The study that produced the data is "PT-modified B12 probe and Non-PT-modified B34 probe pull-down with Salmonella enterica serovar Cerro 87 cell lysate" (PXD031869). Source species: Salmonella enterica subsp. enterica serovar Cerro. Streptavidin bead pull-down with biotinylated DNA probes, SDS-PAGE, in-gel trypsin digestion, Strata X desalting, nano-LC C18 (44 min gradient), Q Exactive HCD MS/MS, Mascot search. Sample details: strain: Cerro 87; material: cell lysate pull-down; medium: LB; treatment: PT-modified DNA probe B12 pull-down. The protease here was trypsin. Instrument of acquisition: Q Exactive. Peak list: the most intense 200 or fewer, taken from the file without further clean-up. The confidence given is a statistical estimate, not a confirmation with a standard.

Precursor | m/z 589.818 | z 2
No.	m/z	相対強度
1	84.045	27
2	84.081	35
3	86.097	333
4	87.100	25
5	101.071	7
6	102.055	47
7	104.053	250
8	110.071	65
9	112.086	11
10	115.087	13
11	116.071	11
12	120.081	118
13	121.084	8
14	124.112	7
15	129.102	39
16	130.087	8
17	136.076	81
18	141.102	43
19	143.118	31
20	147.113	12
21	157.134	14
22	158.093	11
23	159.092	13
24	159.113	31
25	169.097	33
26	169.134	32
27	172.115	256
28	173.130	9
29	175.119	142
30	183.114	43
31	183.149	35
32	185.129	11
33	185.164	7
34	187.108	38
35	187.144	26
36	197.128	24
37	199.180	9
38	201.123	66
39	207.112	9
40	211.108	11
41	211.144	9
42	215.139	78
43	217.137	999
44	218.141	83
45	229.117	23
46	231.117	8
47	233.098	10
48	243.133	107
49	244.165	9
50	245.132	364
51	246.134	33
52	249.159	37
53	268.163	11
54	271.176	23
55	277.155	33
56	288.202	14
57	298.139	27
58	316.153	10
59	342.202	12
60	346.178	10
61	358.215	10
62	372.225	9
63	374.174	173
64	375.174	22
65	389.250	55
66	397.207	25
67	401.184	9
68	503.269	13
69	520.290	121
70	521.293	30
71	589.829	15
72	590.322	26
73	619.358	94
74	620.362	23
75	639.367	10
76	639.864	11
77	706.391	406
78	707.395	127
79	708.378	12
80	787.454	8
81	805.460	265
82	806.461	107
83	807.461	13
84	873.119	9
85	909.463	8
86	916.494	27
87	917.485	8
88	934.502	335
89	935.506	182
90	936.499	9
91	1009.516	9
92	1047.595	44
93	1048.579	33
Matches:
1. MLEVSVMTIR (confident, 99%)
PTMs: none
Calculated monoisotopic mass: 1177.6199 Da
Intensity explained: 80%
Cleavages seen: 9 of 9
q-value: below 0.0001
Protein match: DeoR family transcriptional regulator (A6E75_21895, A0A2T9Q3G4)
Observed mass: 1177.621 Da
Stretches of unproven order: none
Peak labels:
- 175.119: y1
- 288.202: y2
- 389.250: y3
- 520.290: y4
- 619.358: y5
- 706.391: y6
- 805.460: y7
- 934.502: y8
- 1047.595: y9
- 245.132: b2
- 374.174: b3
- 158.093: y1-NH3
- 271.176: y2-NH3
- 372.225: y3-NH3
- 503.269: y4-NH3
- 787.454: y7-H2O
- 916.494: y8-H2O
- 217.137: a2
- 346.178: a3
- 159.113: int(VS-CO)
- 169.097: int(VS-H2O)
- 187.108: int(VS)
- 187.144: int(TI-CO)
- 197.128: int(TI-H2O)
- 201.123: int(EV-CO)
- 211.108: int(EV-H2O)
- 215.139: int(TI)
- 229.117: int(EV)
- 231.117: int(VM)
- 243.133: int(LE)
- 342.202: int(LEV)
- 84.045: imm E-H2O
- 86.097: imm L/I
- 102.055: imm E
- 104.053: imm M
- 112.086: imm R-NH3
- 87.100: imm L/I isotope
- 218.141: a2 isotope
- 246.134: b2 isotope
- 375.174: b3 isotope
- 521.293: y4 isotope
- 620.362: y5 isotope
- 707.395: y6 isotope
- 806.461: y7 isotope
- 807.461: y7 2nd isotope
- 935.506: y8 isotope